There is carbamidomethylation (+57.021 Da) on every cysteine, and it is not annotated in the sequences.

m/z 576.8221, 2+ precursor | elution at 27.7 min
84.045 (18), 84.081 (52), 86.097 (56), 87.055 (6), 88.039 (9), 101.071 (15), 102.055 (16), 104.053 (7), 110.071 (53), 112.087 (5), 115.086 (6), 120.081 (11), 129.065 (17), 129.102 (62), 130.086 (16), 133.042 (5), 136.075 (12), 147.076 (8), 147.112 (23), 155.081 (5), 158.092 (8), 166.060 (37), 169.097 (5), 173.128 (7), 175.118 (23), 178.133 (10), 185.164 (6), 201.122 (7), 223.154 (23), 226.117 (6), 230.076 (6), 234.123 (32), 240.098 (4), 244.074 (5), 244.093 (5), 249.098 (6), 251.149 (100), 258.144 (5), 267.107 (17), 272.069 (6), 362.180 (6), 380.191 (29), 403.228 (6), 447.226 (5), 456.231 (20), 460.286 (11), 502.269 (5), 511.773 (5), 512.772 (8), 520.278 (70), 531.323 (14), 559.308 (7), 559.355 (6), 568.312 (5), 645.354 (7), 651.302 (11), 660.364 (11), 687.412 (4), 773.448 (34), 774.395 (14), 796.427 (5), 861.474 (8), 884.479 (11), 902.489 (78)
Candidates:
#1 LHELEIRDK, confident
Elemental formula: C50H85N15O16
Calculated monoisotopic mass: 1151.6299 Da
Cleavages seen: 6 of 8
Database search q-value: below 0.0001
Measured neutral mass: 1151.630 Da
Stretches of unproven order: I6-D8
Assignments: [(84.045, "imm(E-H2O)"), (84.081, "imm(K-NH3)"), (86.097, "imm(L/I)"), (88.039, "imm(D)"), (102.055, "imm(E)"), (110.071, "imm(H)"), (112.087, "imm(R-NH3)"), (129.102, "y1-H2O"), (130.086, "y1-NH3"), (147.112, "y1"), (223.154, "a2"), (249.098, "internal HE-H2O"), (251.149, "b2"), (267.107, "internal HE"), (362.180, "b3-H2O"), (380.191, "b3"), (520.278, "y8(2+)"), (531.323, "y4"), (660.364, "y5"), (773.448, "y6"), (884.479, "y7-H2O"), (902.489, "y7")]
Likely also present: ECSSQVTALR/2 at m/z 575.78, with y1 175.118, y4 460.286, y5 559.355, y6 687.412, y8 861.474

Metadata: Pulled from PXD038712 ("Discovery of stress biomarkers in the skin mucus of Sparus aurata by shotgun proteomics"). The sample under study is from Sparus aurata. Protease used: trypsin. What were the spectra measured on? Q Exactive.